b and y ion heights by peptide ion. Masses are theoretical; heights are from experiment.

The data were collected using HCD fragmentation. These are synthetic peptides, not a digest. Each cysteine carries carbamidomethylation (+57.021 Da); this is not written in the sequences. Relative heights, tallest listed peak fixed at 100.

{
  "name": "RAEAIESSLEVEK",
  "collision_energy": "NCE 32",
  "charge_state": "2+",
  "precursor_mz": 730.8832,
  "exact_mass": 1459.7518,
  "mz_values": [147.113, 276.155, 335.680, 357.188, 375.224, 479.254, 504.266, 541.309, 543.775, 670.352, 757.384, 791.415, 844.416, 957.500, 1086.543, 1185.611, 1314.654],
  "intensity_values": [39, 39, 7, 7, 32, 4, 11, 11, 11, 21, 11, 7, 32, 32, 100, 32, 29],
  "annotation": ["y1", "y2", "b6(2+)", "b3", "y3", "b9(2+)", "y4", "b5", "b10(2+)", "b6", "b7", "y7", "b8", "b9", "b10", "b11", "b12"]
}

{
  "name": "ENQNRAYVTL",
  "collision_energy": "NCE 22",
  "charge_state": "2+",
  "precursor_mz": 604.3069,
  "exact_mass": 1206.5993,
  "mz_values": [132.102, 233.150, 244.093, 332.218, 438.702, 482.764, 488.236, 495.281, 538.760, 642.295, 713.333, 722.420, 836.462, 876.396, 964.521, 975.464, 1076.512],
  "intensity_values": [8, 100, 3, 11, 14, 1, 28, 3, 59, 3, 7, 1, 3, 31, 4, 93, 8],
  "annotation": ["y1", "y2", "b2", "y3", "b7(2+)", "y8(2+)", "b8(2+)", "y4", "b9(2+)", "b5", "b6", "y6", "y7", "b7", "y8", "b8", "b9"]
}

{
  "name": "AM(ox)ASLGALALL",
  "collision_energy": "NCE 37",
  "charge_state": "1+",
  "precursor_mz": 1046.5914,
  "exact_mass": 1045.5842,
  "mz_values": [219.080, 245.186, 290.117, 316.223, 377.149, 490.233, 547.254, 618.292, 731.376, 802.413],
  "intensity_values": [100, 7, 50, 1, 20, 6, 17, 19, 7, 2],
  "annotation": ["b2", "y2", "b3", "y3", "b4", "b5", "b6", "b7", "b8", "b9"]
}

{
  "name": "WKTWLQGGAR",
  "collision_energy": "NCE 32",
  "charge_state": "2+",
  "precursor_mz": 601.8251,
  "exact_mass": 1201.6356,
  "mz_values": [175.119, 303.178, 315.182, 360.199, 416.229, 488.258, 508.785, 601.342, 787.421, 888.469, 1016.564, 1028.531],
  "intensity_values": [6, 1, 17, 9, 8, 15, 16, 52, 33, 100, 5, 2],
  "annotation": ["y1", "y3", "b2", "y4", "b3", "y5", "y9(2+)", "y6", "y7", "y8", "y9", "b9"]
}

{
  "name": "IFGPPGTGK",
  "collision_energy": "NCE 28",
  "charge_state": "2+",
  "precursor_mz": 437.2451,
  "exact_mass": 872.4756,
  "mz_values": [147.113, 261.160, 278.658, 305.182, 318.181, 380.703, 459.256, 556.309, 613.330, 760.399],
  "intensity_values": [3, 12, 7, 2, 3, 3, 11, 20, 100, 36],
  "annotation": ["y1", "b2", "y6(2+)", "y3", "b3", "y8(2+)", "y5", "y6", "y7", "y8"]
}

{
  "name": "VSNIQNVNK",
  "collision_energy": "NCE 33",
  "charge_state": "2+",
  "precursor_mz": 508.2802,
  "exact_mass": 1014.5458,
  "mz_values": [147.113, 187.108, 261.156, 301.151, 358.208, 360.224, 414.235, 474.267, 542.293, 602.326, 656.336, 715.410, 829.453, 916.485],
  "intensity_values": [23, 42, 54, 29, 5, 23, 6, 58, 4, 79, 15, 43, 68, 100],
  "annotation": ["y1", "b2", "y2", "b3", "y6(2+)", "y3", "b4", "y4", "b5", "y5", "b6", "y6", "y7", "y8"]
}

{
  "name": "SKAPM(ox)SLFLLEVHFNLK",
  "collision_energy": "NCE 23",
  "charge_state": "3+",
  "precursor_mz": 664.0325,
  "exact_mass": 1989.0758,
  "mz_values": [216.134, 287.171, 658.367, 852.463, 886.478, 887.982],
  "intensity_values": [67, 33, 83, 100, 17, 83],
  "annotation": ["b2", "b3", "y5", "y14(2+)", "y7", "y15(2+)"]
}

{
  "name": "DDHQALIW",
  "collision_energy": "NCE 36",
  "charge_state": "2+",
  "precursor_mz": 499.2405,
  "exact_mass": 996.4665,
  "mz_values": [205.097, 318.181, 368.120, 496.179, 567.216, 680.300, 793.384],
  "intensity_values": [52, 8, 23, 46, 100, 36, 2],
  "annotation": ["y1", "y2", "b3", "b4", "b5", "b6", "b7"]
}

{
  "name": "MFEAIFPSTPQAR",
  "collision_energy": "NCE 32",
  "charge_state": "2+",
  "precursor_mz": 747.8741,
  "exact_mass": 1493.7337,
  "mz_values": [175.119, 279.116, 378.704, 408.159, 471.267, 479.196, 572.315, 592.280, 659.347, 739.348, 756.400, 903.468, 1016.552, 1087.589, 1216.632],
  "intensity_values": [4, 27, 3, 24, 9, 30, 2, 5, 5, 4, 100, 81, 20, 14, 9],
  "annotation": ["y1", "b2", "y7(2+)", "b3", "y4", "b4", "y5", "b5", "y6", "b6", "y7", "y8", "y9", "y10", "y11"]
}

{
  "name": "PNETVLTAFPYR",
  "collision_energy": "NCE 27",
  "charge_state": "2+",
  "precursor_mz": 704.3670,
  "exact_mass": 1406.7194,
  "mz_values": [175.119, 212.103, 338.182, 341.146, 435.235, 442.193, 541.262, 582.303, 653.341, 654.346, 754.388, 755.393, 826.430, 867.472, 966.541, 973.499, 1067.588, 1196.631, 1310.674],
  "intensity_values": [4, 38, 1, 49, 30, 27, 20, 28, 32, 16, 70, 14, 5, 100, 40, 4, 37, 35, 18],
  "annotation": ["y1", "b2", "y2", "b3", "y3", "b4", "b5", "y4", "y5", "b6", "y6", "b7", "b8", "y7", "y8", "b9", "y9", "y10", "y11"]
}